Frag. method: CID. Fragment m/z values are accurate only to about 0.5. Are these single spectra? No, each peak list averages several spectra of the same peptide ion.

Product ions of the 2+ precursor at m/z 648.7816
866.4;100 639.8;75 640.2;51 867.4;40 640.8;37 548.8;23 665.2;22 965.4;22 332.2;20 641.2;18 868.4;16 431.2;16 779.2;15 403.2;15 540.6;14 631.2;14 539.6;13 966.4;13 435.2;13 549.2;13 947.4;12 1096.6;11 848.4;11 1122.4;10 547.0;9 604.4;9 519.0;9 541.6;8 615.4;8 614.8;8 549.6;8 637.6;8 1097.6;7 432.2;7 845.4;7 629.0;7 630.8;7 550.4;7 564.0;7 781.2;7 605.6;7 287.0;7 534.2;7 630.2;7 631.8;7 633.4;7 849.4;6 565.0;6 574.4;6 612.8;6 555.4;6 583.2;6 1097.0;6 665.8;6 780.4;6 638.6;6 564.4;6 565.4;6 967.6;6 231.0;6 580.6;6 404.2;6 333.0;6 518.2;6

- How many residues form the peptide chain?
  11 residues.

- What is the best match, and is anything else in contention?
  AEMVSNTEMER 0.99

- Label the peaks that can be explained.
  b3 (332.2), a4 (403.2), b4 (431.2), y3 (435.2), b5 (518.2), y9++ (548.8), prec-H2O++ (639.8), y5 (665.2), y6 (779.2), b8-NH3 (845.4), y7-H2O (848.4), y7 (866.4), y7 13C (867.4), y8-H2O (947.4), y8 (965.4), y8 13C (966.4), y9 (1096.6), b10 (1122.4)

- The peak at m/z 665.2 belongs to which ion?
  Assignment for m/z 665.2: y5, i.e. the last 5 residues (TEMER), charge 1+.

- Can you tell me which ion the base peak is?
  m/z 866.4, ion y7, the last 7 residues (SNTEMER), charge 1+.

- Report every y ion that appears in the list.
  y3, y5, y6, y7, y8 and y9.

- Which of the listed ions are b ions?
  b3, b4, b5 and b10.